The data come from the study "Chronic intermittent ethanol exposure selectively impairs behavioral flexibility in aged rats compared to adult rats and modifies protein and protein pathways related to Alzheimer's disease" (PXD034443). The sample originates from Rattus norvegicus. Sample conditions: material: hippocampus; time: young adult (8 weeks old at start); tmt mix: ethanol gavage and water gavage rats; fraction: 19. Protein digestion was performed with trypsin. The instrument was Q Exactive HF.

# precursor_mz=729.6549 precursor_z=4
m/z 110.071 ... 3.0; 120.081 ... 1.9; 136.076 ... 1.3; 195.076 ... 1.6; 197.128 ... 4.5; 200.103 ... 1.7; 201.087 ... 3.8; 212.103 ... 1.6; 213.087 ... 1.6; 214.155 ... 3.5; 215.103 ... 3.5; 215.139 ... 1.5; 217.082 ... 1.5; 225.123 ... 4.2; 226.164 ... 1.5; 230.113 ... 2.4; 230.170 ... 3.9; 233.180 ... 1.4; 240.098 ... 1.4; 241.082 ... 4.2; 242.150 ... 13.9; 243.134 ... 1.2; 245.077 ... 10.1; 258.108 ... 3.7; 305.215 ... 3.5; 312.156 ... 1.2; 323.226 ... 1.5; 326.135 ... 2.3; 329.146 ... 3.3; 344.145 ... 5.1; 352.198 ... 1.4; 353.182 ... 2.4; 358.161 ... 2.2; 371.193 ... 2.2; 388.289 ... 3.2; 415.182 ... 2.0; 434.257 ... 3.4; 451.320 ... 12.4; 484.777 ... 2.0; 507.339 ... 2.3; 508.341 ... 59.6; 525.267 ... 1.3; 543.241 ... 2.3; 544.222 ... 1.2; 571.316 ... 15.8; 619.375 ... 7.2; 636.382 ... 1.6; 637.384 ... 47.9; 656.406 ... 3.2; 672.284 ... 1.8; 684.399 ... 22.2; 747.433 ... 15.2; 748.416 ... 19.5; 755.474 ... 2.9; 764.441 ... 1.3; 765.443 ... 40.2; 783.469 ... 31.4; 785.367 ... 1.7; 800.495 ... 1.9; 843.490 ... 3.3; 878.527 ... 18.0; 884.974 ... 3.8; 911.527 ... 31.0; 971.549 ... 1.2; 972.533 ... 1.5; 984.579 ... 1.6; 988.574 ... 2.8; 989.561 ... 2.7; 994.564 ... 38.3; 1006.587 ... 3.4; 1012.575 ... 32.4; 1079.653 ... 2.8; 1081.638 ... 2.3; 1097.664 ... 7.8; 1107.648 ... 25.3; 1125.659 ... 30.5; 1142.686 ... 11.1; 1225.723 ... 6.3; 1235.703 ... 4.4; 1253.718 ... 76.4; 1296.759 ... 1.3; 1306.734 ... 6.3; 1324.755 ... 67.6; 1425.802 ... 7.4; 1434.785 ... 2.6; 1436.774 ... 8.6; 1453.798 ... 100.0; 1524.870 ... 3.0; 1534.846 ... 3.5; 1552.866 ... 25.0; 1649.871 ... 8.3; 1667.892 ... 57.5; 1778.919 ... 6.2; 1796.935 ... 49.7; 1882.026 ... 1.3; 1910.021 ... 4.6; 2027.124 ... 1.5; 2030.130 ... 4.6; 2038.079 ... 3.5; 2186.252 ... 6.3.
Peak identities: 451.320 -> y1 +K(+304.21), 226.164 -> y1++, 508.341 -> y2 +G, 637.384 -> y3 +E, 765.443 -> y4 +Q, 878.527 -> y5 +I, 1006.587 -> y6 +Q, 434.257 -> b1 +(+304.21)-E, 571.316 -> b2 +H, 684.399 -> b3 +L, 783.469 -> b4 +V, 911.527 -> b5 +Q, 1012.575 -> b6 +T, 1125.659 -> b7 +L, 1253.718 -> b8 +Q, 1324.755 -> b9 +A, 1453.798 -> b10 +E, 1552.866 -> b11 +V, 1667.892 -> b12 +D, 1796.935 -> b13 +E, 1910.021 -> b14 +L, 2038.079 -> b15 +Q, 619.375 -> y3-H2O, 747.433 -> y4-H2O, 748.416 -> y4-NH3, 988.574 -> y6-H2O, 989.561 -> y6-NH3, 994.564 -> b6-H2O, 1107.648 -> b7-H2O, 1235.703 -> b8-H2O, 1306.734 -> b9-H2O, 1436.774 -> b10-NH3, 1534.846 -> b11-H2O, 1649.871 -> b12-H2O, 1778.919 -> b13-H2O, 656.406 -> a3, 755.474 -> a4, 984.579 -> a6, 1097.664 -> a7, 1225.723 -> a8, 1296.759 -> a9, 1425.802 -> a10, 1524.870 -> a11, 1882.026 -> a14, 972.533 -> p+++, 197.128 -> int TL-H2O, 200.103 -> int QA, 201.087 -> int AE, 212.103 -> int QT-H2O, 214.155 -> int LQ-CO, 215.103 -> int VD, 215.139 -> int TL, 217.082 -> int DE-CO, 225.123 -> int EL-H2O, 230.113 -> int QT, 240.098 -> int QE-H2O, 242.150 -> int LQ, 243.134 -> int EL, 245.077 -> int DE, 258.108 -> int QE, 326.135 -> int EVD-H2O, 329.146 -> int QAE, 344.145 -> int EVD, 353.182 -> int ELQ-H2O, 358.161 -> int DEL, 371.193 -> int ELQ, 415.182 -> int AEVD, 110.071 -> imm. H, 305.215 -> intact tag
Proposed peptide: (+304.21)-EHLVQTLQAEVDELQIQEGK(+304.21)
Estimated probability: 0.99
PTMs: a TMTpro tag on the N-terminus and a TMTpro tag on K20
Chemical formula: C115[13C]14H213N29[15N]4O42
Intensity explained: 93%
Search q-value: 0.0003
Protein: Golgin A3 (Golga3, D3ZLD5)
Residues: 1223-1242
Taxon: Rattus norvegicus
Neutral mass: 2914.590 Da
Residues the ladder does not order: none